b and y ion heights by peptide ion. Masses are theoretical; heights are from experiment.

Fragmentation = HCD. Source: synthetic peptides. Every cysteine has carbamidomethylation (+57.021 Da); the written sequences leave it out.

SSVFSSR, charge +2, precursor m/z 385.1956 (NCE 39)
```text
175.071 22.8 b2
175.119 99.9 y1
248.629 0.9 y4^2
262.151 8.8 y2
349.183 44.8 y3
496.251 100.0 y4
595.320 27.8 y5
682.352 4.3 y6
```

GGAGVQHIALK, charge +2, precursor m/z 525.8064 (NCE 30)
```text
115.050 6.1 b2
147.113 100.0 y1
186.087 22.5 b3
243.109 43.0 b4
260.197 31.1 y2
331.234 33.5 y3
355.221 8.2 y6^2
404.756 11.9 y7^2
433.266 64.0 y8^2
444.318 16.4 y4
468.785 48.4 y9^2
470.236 7.8 b6
497.296 25.9 y10^2
581.377 38.3 y5
607.295 18.1 b7
709.436 51.2 y6
720.379 29.5 b8
791.416 34.6 b9
808.504 18.4 y7
865.525 34.7 y8
904.500 33.0 b10
```

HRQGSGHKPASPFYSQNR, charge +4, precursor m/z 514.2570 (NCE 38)
```text
175.119 25.1 y1
294.167 6.5 b2
380.684 20.3 b7^2
381.864 7.8 b11^3
414.215 26.3 b12^3
417.220 20.2 y3
444.731 18.2 b8^2
479.247 11.0 b4
493.257 9.6 b9^2
504.252 81.1 y4
528.776 11.1 b10^2
572.292 23.3 b11^2
623.301 14.7 b6
667.316 100.0 y5
694.353 9.1 b13^2
716.360 7.8 y12^2
760.360 29.9 b7
814.384 31.0 y6
888.455 18.5 b8
911.437 12.2 y7
```